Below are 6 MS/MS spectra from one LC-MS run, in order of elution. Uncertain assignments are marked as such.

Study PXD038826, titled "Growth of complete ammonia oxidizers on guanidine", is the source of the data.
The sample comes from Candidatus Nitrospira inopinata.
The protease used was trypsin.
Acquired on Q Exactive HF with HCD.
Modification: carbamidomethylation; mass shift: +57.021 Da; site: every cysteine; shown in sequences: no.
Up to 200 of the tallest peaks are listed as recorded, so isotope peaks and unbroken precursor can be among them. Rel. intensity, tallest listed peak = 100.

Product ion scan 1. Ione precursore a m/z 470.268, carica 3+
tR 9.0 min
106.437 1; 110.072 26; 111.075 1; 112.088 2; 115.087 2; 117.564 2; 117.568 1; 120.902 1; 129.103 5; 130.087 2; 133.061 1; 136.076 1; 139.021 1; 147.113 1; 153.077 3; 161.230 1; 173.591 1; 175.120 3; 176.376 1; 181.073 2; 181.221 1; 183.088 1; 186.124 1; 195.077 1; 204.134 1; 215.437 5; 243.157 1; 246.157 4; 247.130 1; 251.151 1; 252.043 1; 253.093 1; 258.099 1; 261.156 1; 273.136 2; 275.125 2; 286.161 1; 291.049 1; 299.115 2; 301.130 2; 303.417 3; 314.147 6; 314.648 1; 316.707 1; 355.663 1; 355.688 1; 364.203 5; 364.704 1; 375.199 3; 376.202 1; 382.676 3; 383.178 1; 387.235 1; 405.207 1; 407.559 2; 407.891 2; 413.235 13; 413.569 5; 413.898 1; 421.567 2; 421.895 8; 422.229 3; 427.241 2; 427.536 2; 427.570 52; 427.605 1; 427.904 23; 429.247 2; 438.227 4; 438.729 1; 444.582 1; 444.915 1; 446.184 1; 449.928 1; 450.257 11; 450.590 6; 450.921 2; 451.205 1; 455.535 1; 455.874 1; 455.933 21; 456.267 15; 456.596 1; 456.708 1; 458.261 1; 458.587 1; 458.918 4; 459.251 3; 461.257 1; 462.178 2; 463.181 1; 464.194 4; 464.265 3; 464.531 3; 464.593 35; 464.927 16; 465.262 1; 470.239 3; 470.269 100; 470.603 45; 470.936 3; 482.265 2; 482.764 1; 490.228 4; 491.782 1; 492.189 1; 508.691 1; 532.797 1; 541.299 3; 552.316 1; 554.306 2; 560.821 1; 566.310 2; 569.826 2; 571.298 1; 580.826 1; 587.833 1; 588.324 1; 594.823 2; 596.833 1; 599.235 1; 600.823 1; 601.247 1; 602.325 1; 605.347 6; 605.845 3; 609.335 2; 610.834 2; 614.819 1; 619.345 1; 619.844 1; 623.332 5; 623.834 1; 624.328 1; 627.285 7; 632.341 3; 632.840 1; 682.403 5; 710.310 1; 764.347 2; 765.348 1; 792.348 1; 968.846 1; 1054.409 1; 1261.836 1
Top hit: [+43.0058]-RAGVGSRPRPAGGK
Confidence in the match: highly likely
Marked peaks: 147.113 -> y1 +K | 204.134 -> y2 +G | 261.156 -> y3 +G | 429.247 -> y5 +PA | 682.403 -> y7 +PR | 491.782 -> y10++ +GSR | 569.826 -> y12++ +GV | 605.347 -> y13++ +A | 427.241 -> b4 | 571.298 -> b6 +GS | 364.203 -> b7++ +R | 129.103 -> y1-H2O | 130.087 -> y1-NH3 | 186.124 -> y2-H2O | 532.797 -> y11-NH3++ | 560.821 -> y12-H2O++ | 596.833 -> y13-NH3++ | 355.688 -> b7-NH3++ | 482.265 -> b9-NH3++ | 566.310 -> b11-NH3++ | 594.823 -> b12-NH3++ | 623.332 -> b13-NH3++ | 243.157 -> a2 | 464.265 -> prec-H2O+++ | 464.593 -> prec-NH3+++ | 470.269 -> prec+++ | 112.088 -> R-NH3 immonium | 364.704 -> b7++ 13C | 464.927 -> prec-NH3+++ 13C | 465.262 -> prec-NH3+++ 13C2 | 470.603 -> prec+++ 13C | 470.936 -> prec+++ 13C2 | 482.764 -> b9-NH3++ 13C | 605.845 -> y13++ 13C | 623.834 -> b13-NH3++ 13C

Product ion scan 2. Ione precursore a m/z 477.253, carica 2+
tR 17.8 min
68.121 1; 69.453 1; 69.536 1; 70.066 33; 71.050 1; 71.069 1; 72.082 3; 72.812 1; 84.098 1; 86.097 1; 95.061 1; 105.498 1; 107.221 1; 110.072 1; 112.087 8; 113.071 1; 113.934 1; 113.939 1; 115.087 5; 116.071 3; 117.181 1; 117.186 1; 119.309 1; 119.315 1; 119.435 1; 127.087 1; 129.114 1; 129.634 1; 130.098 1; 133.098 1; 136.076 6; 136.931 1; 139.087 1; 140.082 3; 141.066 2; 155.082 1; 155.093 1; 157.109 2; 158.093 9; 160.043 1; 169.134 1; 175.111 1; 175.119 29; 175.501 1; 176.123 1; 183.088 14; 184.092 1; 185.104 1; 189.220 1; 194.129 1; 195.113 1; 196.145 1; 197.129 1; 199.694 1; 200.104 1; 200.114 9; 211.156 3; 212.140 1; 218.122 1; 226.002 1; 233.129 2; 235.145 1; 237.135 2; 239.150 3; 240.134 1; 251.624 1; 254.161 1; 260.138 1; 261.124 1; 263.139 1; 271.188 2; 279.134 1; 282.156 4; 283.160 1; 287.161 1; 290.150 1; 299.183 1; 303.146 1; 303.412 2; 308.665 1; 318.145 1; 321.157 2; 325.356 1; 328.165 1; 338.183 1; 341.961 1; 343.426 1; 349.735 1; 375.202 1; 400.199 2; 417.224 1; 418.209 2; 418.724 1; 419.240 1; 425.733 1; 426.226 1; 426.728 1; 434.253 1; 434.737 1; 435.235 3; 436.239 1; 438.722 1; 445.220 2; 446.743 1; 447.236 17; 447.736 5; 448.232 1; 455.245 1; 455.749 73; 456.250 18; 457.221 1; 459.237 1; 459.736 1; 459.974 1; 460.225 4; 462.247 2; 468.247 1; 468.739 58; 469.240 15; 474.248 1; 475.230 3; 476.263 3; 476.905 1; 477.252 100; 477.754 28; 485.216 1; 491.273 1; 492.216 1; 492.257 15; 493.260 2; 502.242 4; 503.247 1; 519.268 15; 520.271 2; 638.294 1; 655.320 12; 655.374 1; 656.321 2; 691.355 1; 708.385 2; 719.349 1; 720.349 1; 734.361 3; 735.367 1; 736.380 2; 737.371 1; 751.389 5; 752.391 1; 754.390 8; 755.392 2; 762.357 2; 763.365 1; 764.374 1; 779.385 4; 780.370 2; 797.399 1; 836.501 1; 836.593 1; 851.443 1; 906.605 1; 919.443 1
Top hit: [+43.0058]-RVYGPYR
Confidence in the match: highly likely
Marked peaks: 175.119 -> y1 +R | 338.183 -> y2 +Y | 435.235 -> y3 +P | 492.257 -> y4 +G | 655.320 -> y5 +Y | 328.165 -> y5++ | 754.390 -> y6 +V | 200.114 -> b1 +[+43.0058]-R | 299.183 -> b2 +V | 462.247 -> b3 +Y | 519.268 -> b4 +G | 260.138 -> b4++ | 308.665 -> b5++ +P | 779.385 -> b6 +Y | 157.109 -> y1-H2O | 158.093 -> y1-NH3 | 321.157 -> y2-NH3 | 417.224 -> y3-H2O | 418.209 -> y3-NH3 | 474.248 -> y4-H2O | 475.230 -> y4-NH3 | 638.294 -> y5-NH3 | 282.156 -> b2-NH3 | 445.220 -> b3-NH3 | 502.242 -> b4-NH3 | 251.624 -> b4-NH3++ | 762.357 -> b6-NH3 | 271.188 -> a2 | 434.253 -> a3 | 491.273 -> a4 | 751.389 -> a6 | 468.247 -> prec-H2O++ | 468.739 -> prec-NH3++ | 477.252 -> prec++ | 127.087 -> int GP-CO | 155.082 -> int GP | 233.129 -> int PY-CO | 235.145 -> int VY-CO | 261.124 -> int PY | 263.139 -> int VY | 318.145 -> int YGP | 70.066 -> P immonium | 72.082 -> V immonium | 112.087 -> R-NH3 immonium | 129.114 -> R immonium | 136.076 -> Y immonium | 71.069 -> P immonium 13C | 176.123 -> y1 13C | 283.160 -> b2-NH3 13C | 436.239 -> y3 13C | 469.240 -> prec-NH3++ 13C | 477.754 -> prec++ 13C | 493.260 -> y4 13C | 503.247 -> b4-NH3 13C | 520.271 -> b4 13C | 656.321 -> y5 13C | 752.391 -> a6 13C | 755.392 -> y6 13C | 763.365 -> b6-NH3 13C

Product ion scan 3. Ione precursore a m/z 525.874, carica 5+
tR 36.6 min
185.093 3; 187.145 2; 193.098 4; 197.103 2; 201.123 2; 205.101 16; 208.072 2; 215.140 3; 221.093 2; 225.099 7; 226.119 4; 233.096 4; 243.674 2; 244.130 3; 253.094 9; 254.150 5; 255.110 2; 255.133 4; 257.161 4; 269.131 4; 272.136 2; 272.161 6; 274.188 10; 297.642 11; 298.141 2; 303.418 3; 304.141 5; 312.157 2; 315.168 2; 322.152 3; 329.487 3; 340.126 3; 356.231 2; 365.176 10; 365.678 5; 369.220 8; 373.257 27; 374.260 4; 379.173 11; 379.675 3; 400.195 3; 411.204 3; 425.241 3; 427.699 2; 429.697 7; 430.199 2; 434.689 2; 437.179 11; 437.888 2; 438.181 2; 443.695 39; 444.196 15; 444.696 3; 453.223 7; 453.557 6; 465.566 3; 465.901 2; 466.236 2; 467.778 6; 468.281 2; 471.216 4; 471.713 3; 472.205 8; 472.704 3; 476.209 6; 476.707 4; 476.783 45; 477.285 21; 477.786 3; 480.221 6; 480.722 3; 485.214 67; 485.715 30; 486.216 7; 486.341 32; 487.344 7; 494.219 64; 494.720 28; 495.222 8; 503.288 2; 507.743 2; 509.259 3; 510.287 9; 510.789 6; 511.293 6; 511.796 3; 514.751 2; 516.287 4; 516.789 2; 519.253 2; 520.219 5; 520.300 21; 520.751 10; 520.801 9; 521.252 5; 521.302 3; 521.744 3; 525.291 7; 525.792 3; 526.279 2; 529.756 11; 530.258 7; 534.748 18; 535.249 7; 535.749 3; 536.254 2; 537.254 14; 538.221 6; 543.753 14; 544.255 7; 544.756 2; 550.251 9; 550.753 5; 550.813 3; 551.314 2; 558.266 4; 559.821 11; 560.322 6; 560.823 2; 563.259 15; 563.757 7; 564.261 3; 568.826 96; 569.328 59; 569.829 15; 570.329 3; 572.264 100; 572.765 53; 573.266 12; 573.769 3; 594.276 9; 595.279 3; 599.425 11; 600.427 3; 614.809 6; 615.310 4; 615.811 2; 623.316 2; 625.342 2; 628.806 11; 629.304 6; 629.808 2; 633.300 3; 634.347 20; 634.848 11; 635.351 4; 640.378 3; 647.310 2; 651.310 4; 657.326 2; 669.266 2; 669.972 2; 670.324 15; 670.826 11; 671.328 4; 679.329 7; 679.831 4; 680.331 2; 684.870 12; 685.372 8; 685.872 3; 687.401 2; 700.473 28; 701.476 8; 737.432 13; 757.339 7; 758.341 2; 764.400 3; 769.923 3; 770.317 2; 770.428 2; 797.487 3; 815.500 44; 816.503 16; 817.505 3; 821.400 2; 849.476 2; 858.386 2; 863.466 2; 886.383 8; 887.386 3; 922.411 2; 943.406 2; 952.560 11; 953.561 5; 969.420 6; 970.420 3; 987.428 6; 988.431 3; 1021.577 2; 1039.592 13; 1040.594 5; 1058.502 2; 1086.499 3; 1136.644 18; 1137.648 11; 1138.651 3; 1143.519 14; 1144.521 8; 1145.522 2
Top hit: DRQHGYETVGITMPSHDTIIVVR at M+1
Confidence in the match: almost certain
Marked peaks: 274.188 -> y2 +VR | 373.257 -> y3 +V | 486.341 -> y4 +I | 243.674 -> y4++ | 599.425 -> y5 +I | 700.473 -> y6 +T | 815.500 -> y7 +D | 952.560 -> y8 +H | 476.783 -> y8++ | 1039.592 -> y9 +S | 520.300 -> y9++ | 1136.644 -> y10 +P | 568.826 -> y10++ | 634.347 -> y11++ +M | 684.870 -> y12++ +T | 769.923 -> y14++ +GI | 272.136 -> b2 +DR | 400.195 -> b3 +Q | 537.254 -> b4 +H | 269.131 -> b4++ | 594.276 -> b5 +G | 297.642 -> b5++ | 757.339 -> b6 +Y | 379.173 -> b6++ | 886.383 -> b7 +E | 443.695 -> b7++ | 987.428 -> b8 +T | 494.219 -> b8++ | 1086.499 -> b9 +V | 543.753 -> b9++ | 1143.519 -> b10 +G | 572.264 -> b10++ | 628.806 -> b11++ +I | 679.329 -> b12++ +T | 453.223 -> b12+++ | 558.266 -> b15+++ +MPS | 257.161 -> y2-NH3 | 356.231 -> y3-NH3 | 797.487 -> y7-H2O | 467.778 -> y8-H2O++ | 1021.577 -> y9-H2O | 559.821 -> y10-H2O++ | 625.342 -> y11-H2O++ | 255.110 -> b2-NH3 | 434.689 -> b7-H2O++ | 969.420 -> b8-H2O | 485.214 -> b8-H2O++ | 534.748 -> b9-H2O++ | 563.259 -> b10-H2O++ | 670.324 -> b12-H2O++ | 509.259 -> a4 | 858.386 -> a7 | 1058.502 -> a9 | 185.093 -> int PS | 187.145 -> int IT-CO | 193.098 -> int GY-CO | 197.103 -> int SH-CO | 201.123 -> int TV | 205.101 -> int TM-CO | 215.140 -> int IT | 221.093 -> int GY | 225.099 -> int SH | 233.096 -> int TM | 253.094 -> int HD | 254.150 -> int GIT-H2O | 272.161 -> int GIT | 304.141 -> int PSH-H2O | 322.152 -> int PSH | 340.126 -> int SHD | 437.179 -> int PSHD | 651.310 -> int PSHDTI | 298.141 -> b5++ 13C | 374.260 -> y3 13C | 379.675 -> b6++ 13C | 438.181 -> int PSHD 13C | 444.196 -> b7++ 13C | 444.696 -> b7++ 13C2 | 453.557 -> b12+++ 13C | 468.281 -> y8-H2O++ 13C | 477.285 -> y8++ 13C | 477.786 -> y8++ 13C2 | 485.715 -> b8-H2O++ 13C | 486.216 -> b8-H2O++ 13C2 | 487.344 -> y4 13C | 494.720 -> b8++ 13C | 495.222 -> b8++ 13C2 | 520.801 -> y9++ 13C | 521.302 -> y9++ 13C2 | 535.249 -> b9-H2O++ 13C | 535.749 -> b9-H2O++ 13C2 | 536.254 -> b9-H2O++ 13C3 | 544.255 -> b9++ 13C | 544.756 -> b9++ 13C2 | 560.322 -> y10-H2O++ 13C | 560.823 -> y10-H2O++ 13C2 | 563.757 -> b10-H2O++ 13C | 564.261 -> b10-H2O++ 13C2 | 569.328 -> y10++ 13C | 569.829 -> y10++ 13C2 | 570.329 -> y10++ 13C3 | 572.765 -> b10++ 13C | 573.266 -> b10++ 13C2 | 573.769 -> b10++ 13C3 | 595.279 -> b5 13C | 600.427 -> y5 13C | 629.304 -> b11++ 13C | 629.808 -> b11++ 13C2 | 634.848 -> y11++ 13C | 635.351 -> y11++ 13C2 | 670.826 -> b12-H2O++ 13C | 671.328 -> b12-H2O++ 13C2 | 679.831 -> b12++ 13C | 680.331 -> b12++ 13C2 | 685.372 -> y12++ 13C | 685.872 -> y12++ 13C2 | 701.476 -> y6 13C | 758.341 -> b6 13C | 770.428 -> y14++ 13C | 816.503 -> y7 13C | 817.505 -> y7 13C2 | 887.386 -> b7 13C | 953.561 -> y8 13C | 970.420 -> b8-H2O 13C | 988.431 -> b8 13C | 1040.594 -> y9 13C | 1137.648 -> y10 13C | 1138.651 -> y10 13C2 | 1144.521 -> b10 13C | 1145.522 -> b10 13C2

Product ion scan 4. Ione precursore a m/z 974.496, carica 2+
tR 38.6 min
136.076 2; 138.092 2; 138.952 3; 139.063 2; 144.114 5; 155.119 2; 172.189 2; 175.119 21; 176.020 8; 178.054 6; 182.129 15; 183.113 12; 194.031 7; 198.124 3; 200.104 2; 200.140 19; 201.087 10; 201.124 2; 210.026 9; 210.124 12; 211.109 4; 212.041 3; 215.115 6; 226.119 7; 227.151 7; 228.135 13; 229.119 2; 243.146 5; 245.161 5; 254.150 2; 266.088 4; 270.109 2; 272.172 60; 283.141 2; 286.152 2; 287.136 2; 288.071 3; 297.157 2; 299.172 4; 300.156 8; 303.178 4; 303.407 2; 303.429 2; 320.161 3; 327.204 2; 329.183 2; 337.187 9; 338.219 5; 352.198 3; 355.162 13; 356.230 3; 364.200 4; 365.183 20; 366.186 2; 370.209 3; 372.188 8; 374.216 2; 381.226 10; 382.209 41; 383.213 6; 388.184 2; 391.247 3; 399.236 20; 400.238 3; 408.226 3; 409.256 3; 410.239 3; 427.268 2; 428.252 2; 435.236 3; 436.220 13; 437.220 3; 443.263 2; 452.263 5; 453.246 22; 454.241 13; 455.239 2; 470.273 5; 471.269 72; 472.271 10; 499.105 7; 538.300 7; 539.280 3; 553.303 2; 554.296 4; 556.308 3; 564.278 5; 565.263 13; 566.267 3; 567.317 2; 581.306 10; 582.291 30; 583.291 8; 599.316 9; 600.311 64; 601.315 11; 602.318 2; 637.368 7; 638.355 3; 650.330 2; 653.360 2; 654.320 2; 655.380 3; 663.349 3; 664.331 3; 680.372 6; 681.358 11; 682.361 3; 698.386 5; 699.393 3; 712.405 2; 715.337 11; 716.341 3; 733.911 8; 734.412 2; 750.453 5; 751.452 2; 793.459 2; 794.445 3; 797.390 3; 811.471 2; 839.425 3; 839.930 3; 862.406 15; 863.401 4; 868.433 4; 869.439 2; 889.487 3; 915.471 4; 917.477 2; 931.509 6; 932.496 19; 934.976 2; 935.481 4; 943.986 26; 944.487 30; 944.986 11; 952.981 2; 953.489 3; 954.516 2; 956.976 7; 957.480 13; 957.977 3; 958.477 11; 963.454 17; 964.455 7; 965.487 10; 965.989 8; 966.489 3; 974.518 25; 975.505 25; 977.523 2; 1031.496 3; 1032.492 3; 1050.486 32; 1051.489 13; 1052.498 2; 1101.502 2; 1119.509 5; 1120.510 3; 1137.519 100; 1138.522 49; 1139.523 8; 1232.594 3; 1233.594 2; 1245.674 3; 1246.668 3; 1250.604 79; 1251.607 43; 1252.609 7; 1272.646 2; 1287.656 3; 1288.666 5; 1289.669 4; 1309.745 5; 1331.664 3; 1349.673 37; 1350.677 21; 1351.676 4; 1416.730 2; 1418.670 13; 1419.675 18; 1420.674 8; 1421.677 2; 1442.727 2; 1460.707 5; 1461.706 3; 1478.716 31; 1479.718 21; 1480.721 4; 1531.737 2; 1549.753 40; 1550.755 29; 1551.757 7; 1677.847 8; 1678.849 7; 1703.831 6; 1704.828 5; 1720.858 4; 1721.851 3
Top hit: QVK[+43.0058]AEVISSTFDEPAQR
Confidence in the match: highly likely
Marked peaks: 175.119 -> y1 +R | 303.178 -> y2 +Q | 374.216 -> y3 +A | 471.269 -> y4 +P | 600.311 -> y5 +E | 715.337 -> y6 +D | 862.406 -> y7 +F | 963.454 -> y8 +T | 1050.486 -> y9 +S | 1137.519 -> y10 +S | 1250.604 -> y11 +I | 1349.673 -> y12 +V | 1478.716 -> y13 +E | 1549.753 -> y14 +A | 1720.858 -> y15 +K[+43.0058] | 228.135 -> b2 +QV | 399.236 -> b3 +K[+43.0058] | 470.273 -> b4 +A | 599.316 -> b5 +E | 698.386 -> b6 +V | 811.471 -> b7 +I | 286.152 -> y2-NH3 | 454.241 -> y4-NH3 | 1119.509 -> y10-H2O | 1232.594 -> y11-H2O | 1531.737 -> y14-H2O | 1703.831 -> y15-NH3 | 210.124 -> b2-H2O | 211.109 -> b2-NH3 | 381.226 -> b3-H2O | 382.209 -> b3-NH3 | 452.263 -> b4-H2O | 453.246 -> b4-NH3 | 581.306 -> b5-H2O | 582.291 -> b5-NH3 | 680.372 -> b6-H2O | 681.358 -> b6-NH3 | 793.459 -> b7-H2O | 794.445 -> b7-NH3 | 200.140 -> a2 | 965.487 -> prec-H2O++ | 183.113 -> int IS-H2O | 200.104 -> int AQ | 201.087 -> int AE | 201.124 -> int IS | 229.119 -> int EV | 243.146 -> int K[+43.0058]A | 297.157 -> int PAQ | 300.156 -> int AEV | 372.188 -> int K[+43.0058]AE | 383.213 -> b3-NH3 13C | 400.238 -> b3 13C | 472.271 -> y4 13C | 583.291 -> b5-NH3 13C | 601.315 -> y5 13C | 602.318 -> y5 13C2 | 682.361 -> b6-NH3 13C | 699.393 -> b6 13C | 716.341 -> y6 13C | 863.401 -> y7 13C | 964.455 -> y8 13C | 965.989 -> prec-H2O++ 13C | 966.489 -> prec-H2O++ 13C2 | 1051.489 -> y9 13C | 1052.498 -> y9 13C2 | 1120.510 -> y10-H2O 13C | 1138.522 -> y10 13C | 1139.523 -> y10 13C2 | 1233.594 -> y11-H2O 13C | 1251.607 -> y11 13C | 1252.609 -> y11 13C2 | 1350.677 -> y12 13C | 1351.676 -> y12 13C2 | 1479.718 -> y13 13C | 1480.721 -> y13 13C2 | 1550.755 -> y14 13C | 1551.757 -> y14 13C2 | 1704.828 -> y15-NH3 13C | 1721.851 -> y15 13C

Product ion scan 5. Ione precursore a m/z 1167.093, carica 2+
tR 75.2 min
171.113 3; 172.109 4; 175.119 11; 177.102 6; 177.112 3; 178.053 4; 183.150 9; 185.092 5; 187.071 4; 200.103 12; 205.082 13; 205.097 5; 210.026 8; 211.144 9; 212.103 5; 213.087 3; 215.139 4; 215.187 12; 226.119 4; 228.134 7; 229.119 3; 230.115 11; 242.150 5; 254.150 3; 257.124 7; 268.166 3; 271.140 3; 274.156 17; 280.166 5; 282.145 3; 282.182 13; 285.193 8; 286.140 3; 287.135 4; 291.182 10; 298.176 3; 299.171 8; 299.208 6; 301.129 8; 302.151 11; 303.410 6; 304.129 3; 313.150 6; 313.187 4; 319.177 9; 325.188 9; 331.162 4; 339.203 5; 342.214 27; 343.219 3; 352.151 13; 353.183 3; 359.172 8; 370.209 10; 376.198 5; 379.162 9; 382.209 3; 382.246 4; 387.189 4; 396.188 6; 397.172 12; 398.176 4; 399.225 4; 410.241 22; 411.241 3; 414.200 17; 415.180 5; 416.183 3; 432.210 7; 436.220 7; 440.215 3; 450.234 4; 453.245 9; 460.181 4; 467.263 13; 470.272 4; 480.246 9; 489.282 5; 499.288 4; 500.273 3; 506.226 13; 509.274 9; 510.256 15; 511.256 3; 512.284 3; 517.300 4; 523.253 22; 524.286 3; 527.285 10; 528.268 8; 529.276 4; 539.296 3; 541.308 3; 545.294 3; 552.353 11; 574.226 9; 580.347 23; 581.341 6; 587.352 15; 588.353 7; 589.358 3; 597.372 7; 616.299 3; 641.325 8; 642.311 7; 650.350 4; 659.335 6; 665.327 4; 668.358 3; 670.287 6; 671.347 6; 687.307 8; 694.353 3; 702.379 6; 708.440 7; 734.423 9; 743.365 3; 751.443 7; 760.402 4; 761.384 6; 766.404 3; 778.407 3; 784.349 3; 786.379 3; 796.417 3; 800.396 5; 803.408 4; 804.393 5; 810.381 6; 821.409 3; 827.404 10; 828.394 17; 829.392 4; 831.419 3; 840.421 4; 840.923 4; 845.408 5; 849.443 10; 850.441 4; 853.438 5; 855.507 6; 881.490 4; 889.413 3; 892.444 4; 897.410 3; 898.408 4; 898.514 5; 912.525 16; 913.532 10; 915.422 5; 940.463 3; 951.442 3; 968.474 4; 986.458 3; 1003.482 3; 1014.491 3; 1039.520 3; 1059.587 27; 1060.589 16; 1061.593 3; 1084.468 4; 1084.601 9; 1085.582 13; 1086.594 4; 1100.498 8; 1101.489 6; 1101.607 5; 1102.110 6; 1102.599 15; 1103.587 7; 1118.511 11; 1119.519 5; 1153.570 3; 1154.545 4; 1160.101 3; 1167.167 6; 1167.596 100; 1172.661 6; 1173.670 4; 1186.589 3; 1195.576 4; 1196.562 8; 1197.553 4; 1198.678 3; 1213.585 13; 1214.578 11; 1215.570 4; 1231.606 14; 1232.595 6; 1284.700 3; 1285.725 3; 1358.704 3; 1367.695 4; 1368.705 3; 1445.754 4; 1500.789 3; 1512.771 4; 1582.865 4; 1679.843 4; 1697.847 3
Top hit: QTTTINWSADLPLAQGIK[+43.0058]FGE
Confidence in the match: about even
Marked peaks: 205.082 -> y2 +GE | 352.151 -> y3 +F | 523.253 -> y4 +K[+43.0058] | 821.409 -> y7 +QGI | 892.444 -> y8 +A | 1102.599 -> y10 +PL | 230.115 -> b2 +QT | 331.162 -> b3 +T | 432.210 -> b4 +T | 545.294 -> b5 +I | 659.335 -> b6 +N | 845.408 -> b7 +W | 1003.482 -> b9 +SA | 1118.511 -> b10 +D | 1231.606 -> b11 +L | 1512.771 -> b14 +PLA | 1697.847 -> b16 +QG | 187.071 -> y2-H2O | 506.226 -> y4-NH3 | 803.408 -> y7-H2O | 804.393 -> y7-NH3 | 1085.582 -> y10-NH3 | 212.103 -> b2-H2O | 213.087 -> b2-NH3 | 313.150 -> b3-H2O | 414.200 -> b4-H2O | 415.180 -> b4-NH3 | 527.285 -> b5-H2O | 528.268 -> b5-NH3 | 641.325 -> b6-H2O | 642.311 -> b6-NH3 | 827.404 -> b7-H2O | 828.394 -> b7-NH3 | 915.422 -> b8-NH3 | 986.458 -> b9-NH3 | 1100.498 -> b10-H2O | 1213.585 -> b11-H2O | 1679.843 -> b16-H2O | 517.300 -> a5 | 257.124 -> int AQG | 282.182 -> int PLA | 299.171 -> int QGI | 313.187 -> int LAQ | 342.214 -> int GIK[+43.0058] | 370.209 -> int LAQG | 376.198 -> int K[+43.0058]FG | 387.189 -> int SADL | 410.241 -> int PLAQ | 460.181 -> int WSAD | 467.263 -> int PLAQG | 470.272 -> int QGIK[+43.0058] | 489.282 -> int GIK[+43.0058]F | 580.347 -> int PLAQGI | 343.219 -> int GIK[+43.0058] 13C | 411.241 -> int PLAQ 13C | 416.183 -> b4-NH3 13C | 529.276 -> b5-NH3 13C | 829.392 -> b7-NH3 13C | 1086.594 -> y10-NH3 13C | 1119.519 -> b10 13C | 1214.578 -> b11-H2O 13C

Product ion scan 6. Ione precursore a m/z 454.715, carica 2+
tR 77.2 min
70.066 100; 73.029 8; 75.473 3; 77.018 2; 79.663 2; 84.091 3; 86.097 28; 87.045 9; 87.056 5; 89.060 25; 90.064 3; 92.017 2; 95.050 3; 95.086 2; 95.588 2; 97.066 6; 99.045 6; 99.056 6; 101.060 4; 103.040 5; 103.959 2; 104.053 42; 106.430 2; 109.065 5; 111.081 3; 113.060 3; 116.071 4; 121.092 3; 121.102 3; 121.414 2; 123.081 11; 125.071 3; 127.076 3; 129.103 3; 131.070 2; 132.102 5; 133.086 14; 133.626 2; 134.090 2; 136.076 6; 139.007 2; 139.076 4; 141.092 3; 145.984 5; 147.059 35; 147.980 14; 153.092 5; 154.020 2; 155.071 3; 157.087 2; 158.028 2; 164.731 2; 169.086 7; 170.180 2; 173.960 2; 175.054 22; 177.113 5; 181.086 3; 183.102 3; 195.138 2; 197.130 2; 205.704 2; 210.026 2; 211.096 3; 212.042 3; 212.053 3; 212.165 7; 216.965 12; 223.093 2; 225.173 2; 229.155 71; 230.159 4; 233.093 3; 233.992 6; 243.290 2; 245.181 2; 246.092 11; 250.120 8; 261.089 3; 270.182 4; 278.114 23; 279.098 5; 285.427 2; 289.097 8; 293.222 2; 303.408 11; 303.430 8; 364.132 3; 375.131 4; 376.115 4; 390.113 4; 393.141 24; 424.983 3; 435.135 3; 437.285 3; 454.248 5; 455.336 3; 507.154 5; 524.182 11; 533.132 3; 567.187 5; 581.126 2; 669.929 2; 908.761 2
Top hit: [+43.0058]-MNYDLPL
Confidence in the match: highly likely
Marked peaks: 132.102 -> y1 +L | 229.155 -> y2 +P | 175.054 -> b1 +[+43.0058]-M | 289.097 -> b2 +N | 567.187 -> b4 +YD | 435.135 -> b3-NH3 | 147.059 -> a1 | 250.120 -> int NY-CO | 278.114 -> int NY | 279.098 -> int YD | 393.141 -> int NYD | 70.066 -> P immonium | 86.097 -> L/I immonium | 87.056 -> N immonium | 104.053 -> M immonium | 136.076 -> Y immonium | 230.159 -> y2 13C